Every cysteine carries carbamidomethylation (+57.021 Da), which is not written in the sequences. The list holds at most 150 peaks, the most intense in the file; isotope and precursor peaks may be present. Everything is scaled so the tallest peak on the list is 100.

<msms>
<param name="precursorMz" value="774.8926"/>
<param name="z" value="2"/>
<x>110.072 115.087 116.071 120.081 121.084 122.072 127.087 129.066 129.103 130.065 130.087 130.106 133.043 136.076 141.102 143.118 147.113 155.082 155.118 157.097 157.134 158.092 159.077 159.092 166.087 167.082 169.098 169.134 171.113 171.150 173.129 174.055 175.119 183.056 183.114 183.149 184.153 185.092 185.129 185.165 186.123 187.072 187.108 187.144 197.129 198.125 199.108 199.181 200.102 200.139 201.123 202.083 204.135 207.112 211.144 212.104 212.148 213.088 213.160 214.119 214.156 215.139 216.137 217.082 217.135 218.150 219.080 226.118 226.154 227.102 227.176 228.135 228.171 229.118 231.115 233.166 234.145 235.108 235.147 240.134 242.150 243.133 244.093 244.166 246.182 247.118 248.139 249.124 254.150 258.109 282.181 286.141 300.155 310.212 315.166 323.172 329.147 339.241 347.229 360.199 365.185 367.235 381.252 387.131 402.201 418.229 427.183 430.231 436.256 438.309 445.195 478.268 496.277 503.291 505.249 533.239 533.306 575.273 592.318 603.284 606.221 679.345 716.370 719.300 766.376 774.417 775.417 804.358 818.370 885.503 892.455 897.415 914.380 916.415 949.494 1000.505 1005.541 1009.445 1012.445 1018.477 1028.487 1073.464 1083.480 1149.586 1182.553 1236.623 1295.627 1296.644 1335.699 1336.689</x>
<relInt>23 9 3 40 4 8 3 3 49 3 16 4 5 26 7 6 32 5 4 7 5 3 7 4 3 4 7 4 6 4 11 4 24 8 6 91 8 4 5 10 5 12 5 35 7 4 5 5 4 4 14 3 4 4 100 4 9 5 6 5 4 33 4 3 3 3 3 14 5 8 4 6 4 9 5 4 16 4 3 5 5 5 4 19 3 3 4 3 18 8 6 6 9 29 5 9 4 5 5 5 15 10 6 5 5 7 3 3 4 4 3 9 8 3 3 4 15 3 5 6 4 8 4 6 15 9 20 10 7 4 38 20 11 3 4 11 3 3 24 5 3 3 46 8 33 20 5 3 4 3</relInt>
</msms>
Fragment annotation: y1 147.113 | y2 234.145 | y3 365.185 | y4 478.268 | y5 592.318 | y6 679.345 | y7 766.376 | y8 897.415 | y9 1012.445 | y10 1083.480 | y11 1182.553 | y12 1295.627 | b2 157.097 | b3 254.150 | b4 367.235 | y1-NH3 130.087 | y2-H2O 216.137 | y10-H2O^2 533.239 | a2 129.103 | a3 226.154 | a4 339.241 | int VAD 286.141 | int VPL 310.212 | int SNI 315.166 | int PLVA 381.252 | int SSNI 402.201 | int PLVAD 496.277 | a2 isotope 130.106 | y2 isotope 235.147
Top hit: GVPLVADMSSNIMSK, probability 99%
Modified residues: none
Calculated mass: 1547.7688 Da
Error: +1.2 ppm
Explained intensity: 28%
Bond coverage: 13 of 14
Protein's organism: Spodoptera frugiperda
Measured neutral mass: 1547.771 Da

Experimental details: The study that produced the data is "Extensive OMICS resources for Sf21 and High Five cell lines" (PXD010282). The study covers Spodoptera frugiperda and Trichoplusia ni. Sample conditions: strain: Sf21; material: cells; extract: tryptic peptides, high pH reversed-phase prefractionated; method: MaxQuant Andromeda peak list, HCD FTMS. The proteins underwent trypsin digestion. The peak lists were processed by MaxQuant, which moves fragments of known charge to their 1+ m/z.